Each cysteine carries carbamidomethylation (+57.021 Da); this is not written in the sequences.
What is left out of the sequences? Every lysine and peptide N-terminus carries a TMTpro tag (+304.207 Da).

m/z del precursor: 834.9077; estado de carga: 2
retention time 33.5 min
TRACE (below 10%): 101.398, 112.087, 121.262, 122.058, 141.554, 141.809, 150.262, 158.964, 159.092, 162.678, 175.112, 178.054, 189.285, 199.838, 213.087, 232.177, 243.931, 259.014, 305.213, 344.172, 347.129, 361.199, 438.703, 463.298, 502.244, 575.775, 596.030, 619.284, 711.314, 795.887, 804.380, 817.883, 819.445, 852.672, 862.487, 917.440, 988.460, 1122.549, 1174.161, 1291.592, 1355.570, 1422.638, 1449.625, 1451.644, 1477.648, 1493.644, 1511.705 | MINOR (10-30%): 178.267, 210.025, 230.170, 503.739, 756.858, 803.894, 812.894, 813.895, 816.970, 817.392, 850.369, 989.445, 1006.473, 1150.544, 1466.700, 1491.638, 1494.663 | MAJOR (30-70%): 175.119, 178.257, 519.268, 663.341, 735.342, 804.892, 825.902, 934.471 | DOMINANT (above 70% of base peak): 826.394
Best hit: WGDRDSEGTWR (0.99)
Theoretical neutral mass: 1667.7977 Da
Mass error: +1.9 ppm
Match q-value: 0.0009
Protein: Eukaryotic translation initiation factor 3 subunit A (Eif3a, P23116)
Position in protein: 890-900
Protein's organism: Mus musculus
Measured neutral mass: 1667.801 Da
Assigned peaks:
- 112.087: imm R-NH3
- 159.092: imm W
- 175.119: y1
- 305.213: intact tag
- 344.172: y2-NH3
- 361.199: y2
- 463.298: a1
- 502.244: y4-NH3
- 503.739: y8^2
- 519.268: y4
- 575.775: b7^2
- 663.341: b3
- 735.342: y6
- 819.445: b4
- 825.902: p-H2O^2
- 826.394: p-NH3^2
- 850.369: y7
- 917.440: b5-NH3
- 934.471: b5
- 988.460: y8-H2O
- 989.445: y8-NH3
- 1006.473: y8
- 1122.549: a7
- 1150.544: b7
- 1291.592: b9-NH3

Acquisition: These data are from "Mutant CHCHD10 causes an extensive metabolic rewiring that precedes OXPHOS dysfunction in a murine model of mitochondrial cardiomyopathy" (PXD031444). The sample is from Mus musculus. Experimental condition: material: heart. Proteins were digested with trypsin. Acquisition details: instrument Orbitrap Fusion Lumos, fragmentation HCD.